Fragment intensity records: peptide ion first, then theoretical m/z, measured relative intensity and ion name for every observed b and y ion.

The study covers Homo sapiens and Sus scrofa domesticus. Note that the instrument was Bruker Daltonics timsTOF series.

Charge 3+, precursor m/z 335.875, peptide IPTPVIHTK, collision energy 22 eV
248.160 0.35 y(2)
347.716 0.41 y(6)++
385.219 0.38 y(3)
398.240 0.41 y(7)++
409.245 0.30 b(4)
498.303 1.00 y(4)
597.372 0.82 y(5)
694.425 0.52 y(6)
795.472 0.30 y(7)

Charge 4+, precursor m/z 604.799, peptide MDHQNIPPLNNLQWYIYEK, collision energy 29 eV
384.134 0.22 b(3)
439.219 0.32 y(3)
512.192 0.35 b(4)
552.303 0.63 y(4)
580.779 0.30 b(10)++
626.235 0.70 b(5)
715.366 0.65 y(5)
739.319 1.00 b(6)
790.909 0.27 y(12)++
839.435 0.51 y(13)++
901.445 0.19 y(6)
1029.504 0.33 y(7)
1160.552 0.23 b(10)
1256.631 0.27 y(9)

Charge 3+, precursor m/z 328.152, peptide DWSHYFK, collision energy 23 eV
294.181 1.00 y(2)
297.655 0.57 y(4)++
341.171 0.30 y(5)++
457.245 0.41 y(3)
594.303 0.25 y(4)
681.336 0.32 y(5)

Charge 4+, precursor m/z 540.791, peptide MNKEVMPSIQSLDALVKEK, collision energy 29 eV
246.091 1.00 b(2)
276.155 0.23 y(2)
374.186 0.51 b(3)
503.228 0.59 b(4)
503.319 0.87 y(4)
602.297 0.90 b(5)
616.403 0.76 y(5)
687.440 0.99 y(6)
714.409 0.67 y(13)++
733.337 0.53 b(6)
802.467 0.45 y(7)
917.422 0.09 b(8)
1002.583 0.08 y(9)
1243.726 0.46 y(11)
1330.758 0.24 y(12)

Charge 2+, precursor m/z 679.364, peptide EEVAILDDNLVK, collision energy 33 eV
429.198 0.72 b(4)
588.335 0.25 y(5)
703.362 0.57 y(6)
816.446 0.51 y(7)
929.530 1.00 y(8)
1000.567 0.64 y(9)
1099.636 0.33 y(10)

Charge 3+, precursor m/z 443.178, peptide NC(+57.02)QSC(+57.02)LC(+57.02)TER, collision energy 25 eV
275.081 1.00 b(2)
304.162 0.65 y(2)
403.139 0.94 b(3)
405.209 0.90 y(3)
490.171 0.70 b(4)
565.240 0.95 y(4)
678.324 0.84 y(5)

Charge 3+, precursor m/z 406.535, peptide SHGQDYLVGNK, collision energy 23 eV
318.177 0.31 y(3)
417.246 0.30 y(4)
525.205 0.42 b(5)
530.330 0.23 y(5)
688.269 1.00 b(6)
801.353 0.26 b(7)

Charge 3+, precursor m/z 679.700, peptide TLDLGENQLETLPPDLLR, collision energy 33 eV
288.203 0.26 y(2)
401.287 0.44 y(3)
443.250 0.26 b(4)
500.271 0.43 b(5)
613.367 0.45 y(5)
629.314 0.16 b(6)
710.420 1.00 y(6)
743.357 0.26 b(7)
823.504 0.30 y(7)
871.416 0.21 b(8)
924.551 0.23 y(8)
984.500 0.24 b(9)

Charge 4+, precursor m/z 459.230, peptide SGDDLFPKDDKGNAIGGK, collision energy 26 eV
260.088 0.27 b(3)
372.722 0.73 y(8)++
374.240 0.58 y(4)
445.277 0.56 y(5)
488.199 0.50 b(5)
551.796 0.47 y(11)++
559.320 0.27 y(6)
600.323 1.00 y(12)++
616.341 0.48 y(7)
673.857 0.53 y(13)++
744.436 0.08 y(8)
845.426 0.46 y(16)++
859.463 0.68 y(9)
974.490 0.62 y(10)
1102.585 0.33 y(11)

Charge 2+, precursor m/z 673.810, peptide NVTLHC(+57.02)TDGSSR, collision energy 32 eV
315.166 0.68 b(3)
406.204 0.83 y(4)
521.231 0.71 y(5)
565.309 0.74 b(5)
622.279 0.95 y(6)
725.340 0.12 b(6)
782.310 0.75 y(7)
919.369 1.00 y(8)
941.415 0.32 b(8)
1032.453 0.28 y(9)
1133.500 0.46 y(10)
1172.500 0.12 b(11)